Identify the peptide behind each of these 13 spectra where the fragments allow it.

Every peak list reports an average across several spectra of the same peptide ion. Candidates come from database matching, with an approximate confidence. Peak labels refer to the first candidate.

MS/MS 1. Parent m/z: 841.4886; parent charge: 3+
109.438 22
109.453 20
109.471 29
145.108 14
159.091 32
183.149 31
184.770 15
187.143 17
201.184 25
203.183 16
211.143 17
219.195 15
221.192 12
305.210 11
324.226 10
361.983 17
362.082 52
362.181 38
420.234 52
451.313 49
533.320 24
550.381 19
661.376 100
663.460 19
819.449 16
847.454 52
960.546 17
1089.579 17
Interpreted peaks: 661.376 (b3), 847.454 (b4), 420.234 (b1), 451.313 (y1), 159.091 (immonium W), 183.149 (int(PI-CO)), 533.320 (b2), 550.381 (y2), 663.460 (y3), 960.546 (b5), 211.143 (int(PI)), 1089.579 (b6), 819.449 (a4), 305.210 (cleaved tag), 324.226 (int(PIL))
Interpretation: (itraq8)-DIQWLQ(deam)TITNMPILVK(itraq8)
Certainty: 0.90
Runners-up: (itraq8)-DIQWLQTITN(deam)MPILVK(itraq8) (0.10)

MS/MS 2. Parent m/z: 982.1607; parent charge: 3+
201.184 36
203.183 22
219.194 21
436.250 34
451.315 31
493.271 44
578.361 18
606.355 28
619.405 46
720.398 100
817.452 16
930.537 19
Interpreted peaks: 720.398 (b4), 619.405 (y3), 493.271 (b2), 436.250 (b1), 451.315 (y1), 606.355 (b3), 930.537 (b6), 578.361 (a3), 817.452 (b5)
Interpretation: (itraq8)-MGINPIM(ox)M(ox)SAGELESGNAGEPAK(itraq8)
Certainty: 0.90

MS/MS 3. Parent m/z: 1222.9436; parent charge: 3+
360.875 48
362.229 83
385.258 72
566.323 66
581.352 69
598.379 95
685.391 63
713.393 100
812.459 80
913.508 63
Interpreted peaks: 713.393 (b4), 598.379 (y5), 812.459 (b5), 385.258 (y3), 581.352 (y5-NH3), 566.323 (b3), 913.508 (b6), 685.391 (a4)
Interpretation: (itraq8)-GFGFVTMSSVSEVEAAAQQFNGYELDGRPLR
Certainty: 0.60
Runners-up: none of these (0.40)

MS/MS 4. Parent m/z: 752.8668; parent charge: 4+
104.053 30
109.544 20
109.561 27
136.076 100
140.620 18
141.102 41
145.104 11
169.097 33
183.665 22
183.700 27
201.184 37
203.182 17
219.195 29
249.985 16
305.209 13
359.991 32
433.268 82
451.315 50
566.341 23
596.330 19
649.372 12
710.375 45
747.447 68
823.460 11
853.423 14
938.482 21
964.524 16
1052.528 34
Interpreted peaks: 136.076 (immonium Y), 433.268 (b1), 451.315 (y1), 710.375 (b3), 141.102 (int(AP-CO)), 1052.528 (b6), 169.097 (int(AP)), 104.053 (immonium M), 566.341 (y2), 938.482 (b5), 596.330 (b2), 964.524 (y6-CH4SO), 305.209 (cleaved tag), 649.372 (y3-CH4SO), 823.460 (b4)
Interpretation: (itraq8)-QYNLDNMMDGFYIAPAFM(ox)DK(itraq8)
Certainty: 0.55
Runners-up: (itraq8)-QYNLDNMM(ox)DGFYIAPAFMDK(itraq8) (0.20); (itraq8)-QYNLDNM(ox)MDGFYIAPAFMDK(itraq8) (0.15)

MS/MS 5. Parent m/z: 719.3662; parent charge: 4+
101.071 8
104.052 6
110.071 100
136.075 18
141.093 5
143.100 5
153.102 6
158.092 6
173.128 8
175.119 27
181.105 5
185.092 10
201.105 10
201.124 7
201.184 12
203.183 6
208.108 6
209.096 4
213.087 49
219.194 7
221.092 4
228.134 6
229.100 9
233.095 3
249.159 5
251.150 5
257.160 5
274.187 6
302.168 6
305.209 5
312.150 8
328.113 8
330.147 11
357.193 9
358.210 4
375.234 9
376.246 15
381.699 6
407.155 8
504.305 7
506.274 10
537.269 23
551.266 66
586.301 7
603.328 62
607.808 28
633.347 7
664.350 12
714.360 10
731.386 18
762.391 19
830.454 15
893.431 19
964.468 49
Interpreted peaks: 110.071 (immonium H), 551.266 (b7++), 603.328 (y5), 964.468 (b6), 213.087 (int(DP)), 607.808 (b8++), 175.119 (y1), 762.391 (b4), 893.431 (b5), 731.386 (y6), 136.075 (immonium Y), 830.454 (y7), 376.246 (b1), 664.350 (b9++), 330.147 (int(PMT)), 185.092 (int(DP-CO)), 714.360 (y6-NH3), 506.274 (y4), 201.105 (int(PM-CO)), 357.193 (y6-H2O++), 229.100 (int(PM)), 375.234 (y3), 312.150 (int(PDV)), 328.113 (int(DPD)), 173.128 (int(TV-CO)), 407.155 (int(YGAD)), 101.071 (immonium Q), 633.347 (b3), 504.305 (b2), 586.301 (y5-NH3), 201.124 (int(TV)), 274.187 (y2), 228.134 (int(VQ)), 302.168 (y5++), 104.052 (immonium M), 158.092 (y1-NH3), 251.150 (int(HL)), 257.160 (y2-NH3), 305.209 (cleaved tag), 221.092 (int(YG)), 358.210 (y3-NH3), 233.095 (int(MT))
Interpretation: (itraq8)-AQEEMAHLLYGADPDVVQPMTVR
Certainty: 0.99

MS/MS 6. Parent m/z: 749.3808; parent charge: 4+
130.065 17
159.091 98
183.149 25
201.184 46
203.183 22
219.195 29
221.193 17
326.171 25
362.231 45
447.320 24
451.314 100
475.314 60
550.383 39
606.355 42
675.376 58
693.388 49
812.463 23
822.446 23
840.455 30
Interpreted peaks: 451.314 (y1), 159.091 (immonium W), 475.314 (b2), 675.376 (b4-H2O), 693.388 (b4), 362.231 (b1), 606.355 (b3), 550.383 (y2), 840.455 (b5), 326.171 (int(PLD)), 447.320 (a2), 812.463 (a5), 822.446 (b5-H2O)
Interpretation: (itraq8)-GLMSFPLDGN(deam)NSTDFIEDWVK(itraq8)
Certainty: 0.45
Runners-up: (itraq8)-GLMSFPLDGNN(deam)STDFIEDWVK(itraq8) (0.45)

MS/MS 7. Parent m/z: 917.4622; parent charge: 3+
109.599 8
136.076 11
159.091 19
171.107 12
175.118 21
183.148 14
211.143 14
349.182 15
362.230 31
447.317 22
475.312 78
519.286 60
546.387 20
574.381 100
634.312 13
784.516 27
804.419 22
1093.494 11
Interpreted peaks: 574.381 (b3), 475.312 (b2), 519.286 (y5), 362.230 (b1), 784.516 (b5), 804.419 (y8), 447.317 (a2), 175.118 (y1), 546.387 (a3), 159.091 (immonium W), 349.182 (y3), 211.143 (int(PL)), 183.148 (int(PL-CO)), 634.312 (y6), 1093.494 (y10)
Interpretation: (itraq8)-GLVPLVGSNNESWC(cam)Q(deam)GLDGLSSR
Certainty: 0.75
Runners-up: (itraq8)-GLVPLVGSNN(deam)ESWC(cam)QGLDGLSSR (0.10); (itraq8)-GLVPLVGSN(deam)NESWC(cam)QGLDGLSSR (0.10)

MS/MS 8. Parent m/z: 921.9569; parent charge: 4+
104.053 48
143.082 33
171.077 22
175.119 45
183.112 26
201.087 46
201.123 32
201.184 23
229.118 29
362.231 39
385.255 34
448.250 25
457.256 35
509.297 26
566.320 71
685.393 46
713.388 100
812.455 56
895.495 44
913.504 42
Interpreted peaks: 713.388 (b4), 566.320 (b3), 812.455 (b5), 104.053 (immonium M), 201.087 (int(AE)), 685.393 (a4), 175.119 (y1), 895.495 (b6-H2O), 913.504 (b6), 362.231 (b1), 385.255 (y3), 143.082 (int(AA)), 201.123 (int(VT)), 229.118 (int(EV)), 183.112 (int(VT-H2O)), 509.297 (b2)
Interpretation: (itraq8)-GFGFVTMSTAAEVEAAAQQFNGYEFEGRPLR
Certainty: 0.90

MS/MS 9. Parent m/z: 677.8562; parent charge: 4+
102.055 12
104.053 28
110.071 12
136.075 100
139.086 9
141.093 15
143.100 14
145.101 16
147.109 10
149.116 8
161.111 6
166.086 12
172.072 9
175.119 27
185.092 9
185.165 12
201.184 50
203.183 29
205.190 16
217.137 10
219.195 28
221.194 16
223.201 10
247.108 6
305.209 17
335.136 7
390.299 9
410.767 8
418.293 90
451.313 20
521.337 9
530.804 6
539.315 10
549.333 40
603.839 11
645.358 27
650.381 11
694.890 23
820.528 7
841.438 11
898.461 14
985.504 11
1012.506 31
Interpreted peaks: 136.075 (immonium Y), 418.293 (b1), 549.333 (b2), 1012.506 (b6), 104.053 (immonium M), 175.119 (y1), 305.209 (cleaved tag), 898.461 (b5), 102.055 (immonium E), 841.438 (b4), 650.381 (a3), 603.839 (y7++), 539.315 (y6++), 390.299 (a1), 521.337 (a2), 172.072 (int(GN)), 410.767 (y4++), 335.136 (int(YGN)), 820.528 (y4), 530.804 (y6-NH3++), 247.108 (int(VM(ox)))
Interpretation: (itraq8)-LMEYGNMLVM(ox)EQENVK(itraq8)R
Certainty: 0.70
Runners-up: (itraq8)-LMEYGNM(ox)LVMEQENVK(itraq8)R (0.30)

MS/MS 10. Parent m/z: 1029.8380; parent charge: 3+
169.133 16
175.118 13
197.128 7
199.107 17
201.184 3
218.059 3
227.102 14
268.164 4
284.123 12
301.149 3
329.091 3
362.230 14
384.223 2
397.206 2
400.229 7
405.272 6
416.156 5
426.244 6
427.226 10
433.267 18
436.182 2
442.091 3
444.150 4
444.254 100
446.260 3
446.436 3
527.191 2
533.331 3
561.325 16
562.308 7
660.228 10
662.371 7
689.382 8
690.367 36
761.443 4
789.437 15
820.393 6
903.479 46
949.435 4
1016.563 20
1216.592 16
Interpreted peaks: 444.254 (y4), 903.479 (b6), 690.367 (b4), 1016.563 (b7), 433.267 (b2), 199.107 (int(PT)), 561.325 (b3), 169.133 (int(PV-CO)), 1216.592 (y11), 789.437 (b5), 227.102 (int(PE)), 362.230 (b1), 175.118 (y1), 284.123 (int(PEG)), 427.226 (y4-NH3), 660.228 (int(PEGC(cam)TD)), 197.128 (int(PV)), 662.371 (a4), 405.272 (a2), 820.393 (y7), 426.244 (y4-H2O), 761.443 (a5), 444.150 (int(PEGC(cam))), 949.435 (y8), 268.164 (int(PVA)), 533.331 (a3), 218.059 (int(GC(cam))), 397.206 (int(PVAE))
Interpretation: (itraq8)-GAQQ(deam)VNLPVPEGC(cam)TDPVAENFDPTAR
Certainty: 0.45
Runners-up: (itraq8)-GAQ(deam)QVNLPVPEGC(cam)TDPVAENFDPTAR (0.40)

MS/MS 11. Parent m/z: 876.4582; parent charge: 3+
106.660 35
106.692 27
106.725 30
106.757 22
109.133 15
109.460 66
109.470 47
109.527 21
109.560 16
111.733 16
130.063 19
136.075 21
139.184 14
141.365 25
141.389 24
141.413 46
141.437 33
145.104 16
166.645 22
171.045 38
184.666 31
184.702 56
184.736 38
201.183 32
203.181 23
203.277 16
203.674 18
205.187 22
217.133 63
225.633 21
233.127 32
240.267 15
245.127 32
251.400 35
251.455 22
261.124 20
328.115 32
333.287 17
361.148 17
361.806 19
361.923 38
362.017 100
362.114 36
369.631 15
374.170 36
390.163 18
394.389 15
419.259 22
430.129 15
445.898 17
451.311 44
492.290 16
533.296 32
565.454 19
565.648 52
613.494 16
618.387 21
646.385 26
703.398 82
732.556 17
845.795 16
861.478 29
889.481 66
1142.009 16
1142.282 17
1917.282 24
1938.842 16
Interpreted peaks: 703.398 (b4), 889.481 (b5), 451.311 (y1), 533.296 (b2), 861.478 (a5), 646.385 (b3), 419.259 (b1), 136.075 (immonium Y), 618.387 (a3)
Interpretation: (itraq8)-NNLGWPYEPFQ(deam)VPDDVK(itraq8)
Certainty: 0.90

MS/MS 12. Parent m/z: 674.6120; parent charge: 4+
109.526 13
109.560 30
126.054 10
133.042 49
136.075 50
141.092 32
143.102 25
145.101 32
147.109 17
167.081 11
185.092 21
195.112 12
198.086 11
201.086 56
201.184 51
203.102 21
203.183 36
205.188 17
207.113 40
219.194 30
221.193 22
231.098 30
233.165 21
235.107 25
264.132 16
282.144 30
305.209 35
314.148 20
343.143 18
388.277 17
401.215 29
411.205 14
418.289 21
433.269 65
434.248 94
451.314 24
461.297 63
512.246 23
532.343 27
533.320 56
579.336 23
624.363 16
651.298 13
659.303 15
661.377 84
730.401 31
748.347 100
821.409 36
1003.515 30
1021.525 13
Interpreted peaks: 748.347 (y7), 434.248 (b1), 661.377 (b3), 201.086 (y2-H2O), 533.320 (b2), 136.075 (immonium Y), 133.042 (immonium C(cam)), 821.409 (b4), 305.209 (cleaved tag), 1003.515 (b6-H2O), 282.144 (int(PPS)), 264.132 (int(PPS-H2O)), 659.303 (int(PPSFTE)), 651.298 (y6), 1021.525 (b6)
Interpretation: (itraq8)-Q(deam)VQC(cam)ISFIAYK(itraq8)PPSFTEA
Certainty: 0.70
Runners-up: (itraq8)-QVQ(deam)C(cam)ISFIAYK(itraq8)PPSFTEA (0.20)

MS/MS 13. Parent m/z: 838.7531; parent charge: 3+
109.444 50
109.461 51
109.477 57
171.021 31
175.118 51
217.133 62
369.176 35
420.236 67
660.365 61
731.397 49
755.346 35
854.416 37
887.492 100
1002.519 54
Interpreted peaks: 887.492 (y9), 420.236 (b1), 660.365 (y6), 1002.519 (y10), 175.118 (y1), 731.397 (y7), 854.416 (b5), 755.346 (b4)
Interpretation: (itraq8)-DM(ox)STVQNATPFN(deam)GVAPSTTVR
Certainty: 0.85
Runners-up: none of these (0.15)

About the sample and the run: organism=Arabidopsis thaliana. Ion dissociation was performed by HCD.